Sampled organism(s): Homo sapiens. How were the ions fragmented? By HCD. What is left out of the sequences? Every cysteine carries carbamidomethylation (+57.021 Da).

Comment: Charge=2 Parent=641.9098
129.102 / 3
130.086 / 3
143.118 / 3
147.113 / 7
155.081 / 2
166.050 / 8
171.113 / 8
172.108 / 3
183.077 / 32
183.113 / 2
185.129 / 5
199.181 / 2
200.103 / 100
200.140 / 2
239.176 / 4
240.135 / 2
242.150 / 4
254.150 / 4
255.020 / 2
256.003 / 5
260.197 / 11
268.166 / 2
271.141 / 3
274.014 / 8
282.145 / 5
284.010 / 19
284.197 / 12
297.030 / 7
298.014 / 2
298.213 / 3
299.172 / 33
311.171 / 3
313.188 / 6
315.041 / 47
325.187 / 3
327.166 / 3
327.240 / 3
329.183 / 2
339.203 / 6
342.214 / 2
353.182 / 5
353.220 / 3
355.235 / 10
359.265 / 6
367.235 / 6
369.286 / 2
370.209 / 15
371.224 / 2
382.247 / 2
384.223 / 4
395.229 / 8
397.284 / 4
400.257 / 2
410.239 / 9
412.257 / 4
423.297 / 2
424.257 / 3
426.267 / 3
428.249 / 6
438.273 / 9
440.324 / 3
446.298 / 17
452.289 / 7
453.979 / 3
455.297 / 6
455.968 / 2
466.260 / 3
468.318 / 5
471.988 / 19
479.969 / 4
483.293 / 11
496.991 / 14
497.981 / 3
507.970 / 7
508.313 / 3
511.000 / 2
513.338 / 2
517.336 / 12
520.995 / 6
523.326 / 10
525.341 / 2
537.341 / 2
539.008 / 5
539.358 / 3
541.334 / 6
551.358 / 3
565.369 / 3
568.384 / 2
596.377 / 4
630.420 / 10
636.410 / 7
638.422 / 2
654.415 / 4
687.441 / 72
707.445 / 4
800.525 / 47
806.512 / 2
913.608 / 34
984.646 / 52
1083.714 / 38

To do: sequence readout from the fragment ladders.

A precursor at m/z 641.9098 with charge 2+ means a neutral mass of 1281.805 Da.

The y ladder begins at 19.018 (water plus a proton) and is read from the C-terminus:
y1 147.113: +128.095 = K
y2 260.197: +113.084 = L/I
y3 359.265: +99.068 = V
y4 446.298: +87.033 = S
y5 517.336: +71.038 = A
y6 630.420: +113.084 = L/I
y7 687.441: +57.021 = G
y8 800.525: +113.084 = L/I
y9 913.608: +113.083 = L/I
y10 984.646: +71.038 = A
y11 1083.714: +99.068 = V
From the last y ion to the whole peptide (MH+): 199.10 = a gap, perhaps A + Q

b ladder, starting at 1.007 for a proton, read from the N-terminus:
b2 200.103: +199.096 = a gap, perhaps A + Q
b3 299.172: +99.069 = V
b4 370.209: +71.037 = A
b5 483.293: +113.084 = L/I
b6 596.377: +113.084 = L/I

What the steps support is <gap 199.096>VALLGLASVLK; they leave the rest open. Any L could be I.

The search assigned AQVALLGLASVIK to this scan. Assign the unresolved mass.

- AQ: calculated 199.096, observed 199.096
Total: 1281.802 Da calculated, 1281.805 Da from the precursor.

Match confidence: 99%
Peak assignments:
m/z 147.113: y1
m/z 260.197: y2
m/z 359.265: y3
m/z 446.298: y4
m/z 517.336: y5
m/z 630.420: y6
m/z 687.441: y7
m/z 800.525: y8
m/z 913.608: y9
m/z 984.646: y10
m/z 1083.714: y11
m/z 200.103: b2
m/z 299.172: b3
m/z 370.209: b4
m/z 483.293: b5
m/z 596.377: b6
m/z 129.102: y1-H2O
m/z 130.086: y1-NH3
m/z 183.077: b2-NH3
m/z 282.145: b3-NH3
m/z 353.182: b4-NH3
m/z 172.108: a2
m/z 342.214: a4
m/z 455.297: a5
m/z 568.384: a6
m/z 143.118: internal-VA-CO
m/z 171.113: internal-VA
m/z 185.129: internal-AL
m/z 242.150: internal-GLA
m/z 284.197: internal-VAL
m/z 298.213: internal-ALL
m/z 329.183: internal-GLAS
m/z 355.235: internal-ALLG
m/z 397.284: internal-VALL
m/z 412.257: internal-QVAL